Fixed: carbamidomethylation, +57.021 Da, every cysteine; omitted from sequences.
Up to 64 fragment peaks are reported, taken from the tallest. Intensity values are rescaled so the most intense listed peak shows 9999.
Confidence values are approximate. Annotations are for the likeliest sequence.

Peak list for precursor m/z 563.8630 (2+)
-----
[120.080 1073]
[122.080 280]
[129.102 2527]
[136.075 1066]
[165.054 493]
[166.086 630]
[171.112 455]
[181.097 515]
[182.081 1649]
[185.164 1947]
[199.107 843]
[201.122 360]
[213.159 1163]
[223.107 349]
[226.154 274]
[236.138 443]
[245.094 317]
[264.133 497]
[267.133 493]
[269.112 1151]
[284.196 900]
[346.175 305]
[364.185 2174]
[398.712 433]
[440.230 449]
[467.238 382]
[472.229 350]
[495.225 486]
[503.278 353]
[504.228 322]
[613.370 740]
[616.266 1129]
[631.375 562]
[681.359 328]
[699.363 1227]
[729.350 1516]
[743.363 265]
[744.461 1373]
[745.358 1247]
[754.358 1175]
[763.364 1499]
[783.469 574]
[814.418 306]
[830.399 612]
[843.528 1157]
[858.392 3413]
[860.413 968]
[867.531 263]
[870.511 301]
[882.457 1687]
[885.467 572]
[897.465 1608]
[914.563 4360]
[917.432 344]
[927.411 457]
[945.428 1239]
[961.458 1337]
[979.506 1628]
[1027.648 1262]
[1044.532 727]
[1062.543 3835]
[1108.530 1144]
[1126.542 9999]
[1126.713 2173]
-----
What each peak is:
| m/z | ion |
|---|---|
| 185.164 | a2+ |
| 213.159 | b2+ |
| 284.196 | b3+ |
| 503.278 | y4+ |
| 613.370 | y5-H2O+ |
| 631.375 | y5+ |
| 744.461 | y6+ |
| 843.528 | y7+ |
| 867.531 | b8+ |
| 914.563 | y8+ |
| 1027.648 | y9+ |
| 1126.713 | precursor+ |
Candidates: {"VLAVLKNEKL": "firm"}
Modifications: none
Molecular formula: C52H95N13O14
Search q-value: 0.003
Protein match: U5 small nuclear ribonucleoprotein 200 kDa helicase (SNRNP200, O75643)
Location: 139-148
Observed mass: 1125.711 Da
Order not shown by the fragments: N7-E8, K9-L10
Likely interfering peptide: M[Oxidation]PKMKMPTF (2+, m/z 563.78): y1+ 166.086, b2+ 245.094, y2+ 267.133, y3+ 364.185, y4+ 495.225, b4+ 504.228, y6+ 754.358, b6+ 763.364, b7+ 860.413, y7+ 882.457, b8+ 961.458, y8+ 979.506

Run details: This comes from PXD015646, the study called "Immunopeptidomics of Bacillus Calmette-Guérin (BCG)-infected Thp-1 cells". PMA-differentiated THP-1 cells infected with BCG-GFP; lysis, immunoprecipitation with W6/32 (HLA class I), acid elution, RP-HPLC cleanup into two pooled fractions (odd/even); nanoLC-MS/MS on Orbitrap Fusion Lumos, HCD, searched with no enzyme specificity. The sample: organism: Homo sapiens infected with Mycobacterium bovis BCG; strain: THP-1; material: macrophage-like cells (PMA-differentiated); treatment: infection with BCG-GFP; extract: HLA class I-bound peptides (W6/32 immunoprecipitation); fraction: pooled odd HPLC fractions. No digest: the peptides were measured without adding a protease. The peptides were measured on Orbitrap Fusion Lumos.